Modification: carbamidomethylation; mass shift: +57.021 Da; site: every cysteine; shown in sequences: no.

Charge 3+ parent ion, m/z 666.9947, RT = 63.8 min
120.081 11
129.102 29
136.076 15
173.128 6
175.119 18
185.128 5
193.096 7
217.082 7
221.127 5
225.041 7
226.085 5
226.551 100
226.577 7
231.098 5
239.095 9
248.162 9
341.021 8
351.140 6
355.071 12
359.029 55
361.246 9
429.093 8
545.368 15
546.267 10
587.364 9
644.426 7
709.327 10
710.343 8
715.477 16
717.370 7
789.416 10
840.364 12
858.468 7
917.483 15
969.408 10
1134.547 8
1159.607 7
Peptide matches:
1. RFAVLSDQLEMYQQDR	high
PTMs: none
Calculated monoisotopic mass: 1997.9629 Da
Precursor error: -0.3 ppm
Share of listed intensity explained: 26%
Bond coverage: 8 of 15
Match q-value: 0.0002
From protein: Glycoside hydrolase family 5 domain-containing protein (FOMPIDRAFT_139258, S8ECE4)
Precursor neutral mass: 1997.962 Da
Order not shown by the fragments: R1-L5, S6-D7, Q13-D15
Explained peaks:
175.119,y_1
546.267,y_4
709.327,y_5
840.364,y_6
969.408,y_7
587.364,b_5
789.416,b_7
917.483,b_8
1159.607,b_10
120.081,immonium F
136.076,immonium Y

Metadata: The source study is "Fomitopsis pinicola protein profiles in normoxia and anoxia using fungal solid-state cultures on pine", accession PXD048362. Organism: Fomitopsis pinicola. Digestion: trypsin. Run on Orbitrap Exploris 480.